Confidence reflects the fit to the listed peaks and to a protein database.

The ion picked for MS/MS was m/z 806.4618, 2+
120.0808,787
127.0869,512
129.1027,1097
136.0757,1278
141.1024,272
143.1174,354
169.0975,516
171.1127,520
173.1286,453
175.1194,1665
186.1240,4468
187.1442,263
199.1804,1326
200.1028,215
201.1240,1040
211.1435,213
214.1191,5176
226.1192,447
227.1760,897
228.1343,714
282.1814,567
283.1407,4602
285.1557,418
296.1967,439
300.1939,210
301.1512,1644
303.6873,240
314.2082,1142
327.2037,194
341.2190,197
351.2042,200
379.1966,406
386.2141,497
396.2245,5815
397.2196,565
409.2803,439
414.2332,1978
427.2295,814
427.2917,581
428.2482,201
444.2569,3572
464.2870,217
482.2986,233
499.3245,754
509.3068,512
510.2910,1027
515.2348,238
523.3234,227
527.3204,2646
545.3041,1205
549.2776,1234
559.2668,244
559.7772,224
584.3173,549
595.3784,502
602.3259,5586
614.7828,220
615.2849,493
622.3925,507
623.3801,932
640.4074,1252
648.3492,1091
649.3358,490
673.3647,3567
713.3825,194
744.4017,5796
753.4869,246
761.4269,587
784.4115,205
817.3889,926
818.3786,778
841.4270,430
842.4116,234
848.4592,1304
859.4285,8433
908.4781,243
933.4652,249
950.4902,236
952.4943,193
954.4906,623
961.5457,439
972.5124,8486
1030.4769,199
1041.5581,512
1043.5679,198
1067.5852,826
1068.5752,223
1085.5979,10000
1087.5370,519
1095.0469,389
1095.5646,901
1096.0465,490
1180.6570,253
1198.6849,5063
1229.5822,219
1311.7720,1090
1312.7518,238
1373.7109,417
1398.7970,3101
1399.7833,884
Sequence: NVSLILLDAAGTPTAR [99%]
PTMs: none
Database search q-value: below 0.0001
Protein: Phage tail protein (WJ68_12370, A0A104SDT6)
Neutral mass: 1610.909 Da
Matched peaks: [(173.1286, "internal SL-28"), (175.1194, "y1"), (186.1240, "a2"), (199.1804, "internal LI-28"), (200.1028, "internal AAG"), (201.1240, "internal SL"), (214.1191, "b2"), (227.1760, "internal LI"), (282.1814, "internal VSL-18"), (283.1407, "b3-18"), (296.1967, "internal SLI-18"), (300.1939, "internal VSL"), (301.1512, "b3"), (314.2082, "internal SLI"), (396.2245, "b4-18"), (414.2332, "b4"), (427.2295, "y4-17"), (427.2917, "internal SLIL"), (444.2569, "y4"), (499.3245, "a5"), (509.3068, "b5-18"), (510.2910, "b5-17"), (527.3204, "b5"), (545.3041, "y5"), (584.3173, "y6-18"), (602.3259, "y6"), (622.3925, "b6-18"), (623.3801, "b6-17"), (640.4074, "b6"), (673.3647, "y7"), (744.4017, "y8"), (753.4869, "b7"), (859.4285, "y9"), (972.5124, "y10"), (1067.5852, "y11-18"), (1068.5752, "y11-17"), (1085.5979, "y11"), (1198.6849, "y12"), (1311.7720, "y13"), (1398.7970, "y14")]

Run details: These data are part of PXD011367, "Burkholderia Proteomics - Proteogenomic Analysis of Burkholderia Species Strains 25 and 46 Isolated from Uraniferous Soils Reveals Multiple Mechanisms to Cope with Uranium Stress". The sample under study is from Burkholderia sp. H5.7(2011). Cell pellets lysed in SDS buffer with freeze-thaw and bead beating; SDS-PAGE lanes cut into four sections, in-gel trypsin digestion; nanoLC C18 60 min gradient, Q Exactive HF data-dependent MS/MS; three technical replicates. Proteins were subjected to digestion with trypsin.